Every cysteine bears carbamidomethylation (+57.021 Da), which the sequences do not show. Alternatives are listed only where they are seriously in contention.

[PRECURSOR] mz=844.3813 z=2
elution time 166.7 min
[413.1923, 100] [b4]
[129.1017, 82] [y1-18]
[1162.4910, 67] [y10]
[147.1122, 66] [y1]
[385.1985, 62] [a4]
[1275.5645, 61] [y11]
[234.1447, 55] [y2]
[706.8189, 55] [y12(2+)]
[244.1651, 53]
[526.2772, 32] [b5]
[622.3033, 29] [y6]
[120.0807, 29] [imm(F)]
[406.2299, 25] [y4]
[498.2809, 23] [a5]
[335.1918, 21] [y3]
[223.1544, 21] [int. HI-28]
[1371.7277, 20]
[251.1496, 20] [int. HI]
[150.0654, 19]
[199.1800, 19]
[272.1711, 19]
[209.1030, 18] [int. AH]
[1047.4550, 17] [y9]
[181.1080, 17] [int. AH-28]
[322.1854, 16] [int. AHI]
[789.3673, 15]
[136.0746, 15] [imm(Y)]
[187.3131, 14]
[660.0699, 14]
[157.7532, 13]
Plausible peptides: {"GFAHIDFYDSEATSK": "secure"}
Modified residues: none
Molecular formula: C76H106N18O26
Calculated mass: 1686.7526 Da
Precursor error: -2.7 ppm
Matched intensity: 82%
Backbone bonds with an ion: 9 of 14

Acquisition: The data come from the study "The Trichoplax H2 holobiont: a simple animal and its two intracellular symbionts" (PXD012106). Source species: Trichoplax sp. H2. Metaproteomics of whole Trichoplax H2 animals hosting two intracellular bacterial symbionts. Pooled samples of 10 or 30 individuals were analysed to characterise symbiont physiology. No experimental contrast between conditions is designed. Recorded for this sample: material: whole animals. The peptides come from proteins digested with trypsin. The fragmentation method was HCD, and the measurements were made on Q Exactive.